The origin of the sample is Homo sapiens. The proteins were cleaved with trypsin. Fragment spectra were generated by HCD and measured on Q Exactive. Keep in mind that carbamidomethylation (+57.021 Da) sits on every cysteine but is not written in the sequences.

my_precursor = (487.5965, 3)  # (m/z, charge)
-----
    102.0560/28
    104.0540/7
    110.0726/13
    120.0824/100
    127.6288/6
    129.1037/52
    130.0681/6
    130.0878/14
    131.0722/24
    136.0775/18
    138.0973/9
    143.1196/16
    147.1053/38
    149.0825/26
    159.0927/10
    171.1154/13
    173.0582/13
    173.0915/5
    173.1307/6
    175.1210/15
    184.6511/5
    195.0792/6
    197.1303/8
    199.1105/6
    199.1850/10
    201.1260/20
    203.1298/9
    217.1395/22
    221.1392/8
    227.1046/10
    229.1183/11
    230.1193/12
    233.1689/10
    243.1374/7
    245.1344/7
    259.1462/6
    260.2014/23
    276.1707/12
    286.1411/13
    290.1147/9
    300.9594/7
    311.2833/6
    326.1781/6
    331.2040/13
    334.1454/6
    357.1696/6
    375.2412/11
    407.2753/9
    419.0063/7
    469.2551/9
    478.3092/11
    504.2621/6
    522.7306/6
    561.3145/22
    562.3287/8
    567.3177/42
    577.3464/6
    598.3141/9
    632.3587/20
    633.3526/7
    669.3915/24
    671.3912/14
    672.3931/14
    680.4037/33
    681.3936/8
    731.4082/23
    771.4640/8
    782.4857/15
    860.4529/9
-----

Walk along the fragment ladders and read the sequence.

The uncharged mass of the precursor at m/z 487.5965 (3+) is 1459.768 Da.

y series, C-terminal end first, starting from the mass of water plus a proton (19.018):
y1 175.1210: +156.1032 = R
y2 276.1707: +101.0497 = T
y3 375.2412: +99.0705 = V
y4 561.3145: +186.0733 = W
y5 632.3587: +71.0442 = A
y6 731.4082: +99.0495 = V
y7 860.4529: +129.0447 = E
The whole peptide (MH+) lies 600.32 above the last y ion, matching an unresolved gap

b ladder (N-terminus first), start = proton (1.007):
b2 171.1154: +170.1081 = tentatively A + V, or G + L/I, order unknown
b3 286.1411: +115.0257 = D

Across the two ladders, b 286.1411 to the complement of y 860.4529: 315.19 = an unresolved gap

From these steps alone: [170.1081 Da]D[315.19 Da]EVAWVTR.

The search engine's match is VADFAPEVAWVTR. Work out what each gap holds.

170.1081: VA, 170.106 by calculation
315.19: FAP, 315.158 by calculation
Its calculated mass is 1459.746 Da, and the precursor gives 1459.768.

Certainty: 99%
Ion assignments: F immonium = 120.0824, E immonium = 102.0560, y6+ = 731.4082, y4+ = 561.3145, y5+ = 632.3587, a2+ = 143.1196, y1+ = 175.1210, b3+ = 286.1411, b2+ = 171.1154, y2+ = 276.1707, y3+ = 375.2412, W immonium = 159.0927, y7+ = 860.4529, internal-ADF = 334.1454, y2-NH3+ = 259.1462